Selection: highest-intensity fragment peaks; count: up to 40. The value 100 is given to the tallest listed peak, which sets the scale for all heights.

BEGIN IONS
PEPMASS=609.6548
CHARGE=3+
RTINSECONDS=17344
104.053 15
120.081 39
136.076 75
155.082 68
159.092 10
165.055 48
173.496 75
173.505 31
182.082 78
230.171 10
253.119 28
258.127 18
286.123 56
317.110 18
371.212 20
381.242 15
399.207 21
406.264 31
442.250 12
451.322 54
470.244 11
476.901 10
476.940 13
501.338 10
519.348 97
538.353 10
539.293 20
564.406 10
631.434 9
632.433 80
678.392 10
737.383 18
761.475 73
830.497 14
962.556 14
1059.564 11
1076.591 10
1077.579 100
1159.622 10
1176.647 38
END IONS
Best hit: [+304.2071]-TILESNDVPGMLAY - 99%
PTMs: a TMTpro tag on the N-terminus; Chemical formula: C75[13C]7H132N16[15N]2O26S; Monoisotopic mass: 1825.9456 Da; Error: -1.7 ppm; Backbone bonds with an ion: 9 of 13; Measured neutral mass: 1825.943 Da; Termini: one end was not made by the enzyme; Residues the ladder does not order: S5-N6, P9-L12
Peak annotations: 182.082 is y1, 253.119 is y2, 406.264 is b1, 519.348 is b2, 632.433 is b3, 761.475 is b4, 962.556 is b6, 1077.579 is b7, 1176.647 is b8, 501.338 is b2-H2O, 830.497 is b5-H2O, 1059.564 is b7-H2O, 1159.622 is b8-NH3, 155.082 is internal PG, 286.123 is internal PGM, 317.110 is internal SND, 399.207 is internal PGML, 470.244 is internal PGMLA, 104.053 is immonium M, 136.076 is immonium Y

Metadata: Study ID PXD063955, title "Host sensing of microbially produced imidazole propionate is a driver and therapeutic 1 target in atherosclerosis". The sample material stems from Mus musculus. The digesting enzyme was trypsin. These are HCD spectra acquired on Orbitrap Fusion.